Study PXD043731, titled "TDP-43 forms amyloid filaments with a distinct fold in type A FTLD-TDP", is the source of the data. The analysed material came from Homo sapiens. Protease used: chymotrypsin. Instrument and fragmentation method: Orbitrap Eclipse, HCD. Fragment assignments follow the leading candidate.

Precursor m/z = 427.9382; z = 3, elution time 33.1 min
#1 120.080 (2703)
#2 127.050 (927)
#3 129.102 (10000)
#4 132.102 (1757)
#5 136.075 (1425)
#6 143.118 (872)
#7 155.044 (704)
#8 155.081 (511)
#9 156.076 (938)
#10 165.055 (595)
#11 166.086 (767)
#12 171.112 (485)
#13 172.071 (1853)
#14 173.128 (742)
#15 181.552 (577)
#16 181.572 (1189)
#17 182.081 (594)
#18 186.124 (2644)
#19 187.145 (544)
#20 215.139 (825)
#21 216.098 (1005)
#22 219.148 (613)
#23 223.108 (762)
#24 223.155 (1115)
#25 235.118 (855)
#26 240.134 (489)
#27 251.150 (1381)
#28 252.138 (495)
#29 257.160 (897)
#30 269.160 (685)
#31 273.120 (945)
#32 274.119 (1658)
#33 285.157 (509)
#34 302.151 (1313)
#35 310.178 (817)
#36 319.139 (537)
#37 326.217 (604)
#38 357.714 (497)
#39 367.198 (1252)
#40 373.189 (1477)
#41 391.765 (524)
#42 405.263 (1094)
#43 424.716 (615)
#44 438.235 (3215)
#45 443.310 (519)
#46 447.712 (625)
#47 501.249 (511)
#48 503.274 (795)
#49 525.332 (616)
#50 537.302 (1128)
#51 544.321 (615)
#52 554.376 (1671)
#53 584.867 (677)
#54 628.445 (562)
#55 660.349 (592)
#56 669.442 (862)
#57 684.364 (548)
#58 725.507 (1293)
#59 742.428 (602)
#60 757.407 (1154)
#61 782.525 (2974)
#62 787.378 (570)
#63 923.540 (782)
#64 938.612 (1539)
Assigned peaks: y_1+ at 132.10, y_5+ at 628.45, y_6+ at 725.51, y_7+ at 782.53, y_7++ at 391.77, y_9+ at 938.61, b_9+ at 923.54
Rank 1: KSQGVGPIRKVL (prob. 90%)
Elemental formula: C57H104N18O15 | Calculated monoisotopic mass: 1280.7929 Da | Mass error: -0.1 ppm | Matched intensity: 13% | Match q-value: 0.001 | Protein match: Golgi-associated PDZ and coiled-coil motif-containing protein (GOPC, Q9HD26) | Location: 279-290 | Observed mass: 1280.793 Da | Residues the ladder does not order: K1-Q3, G4-V5, I8-R9, K10-V11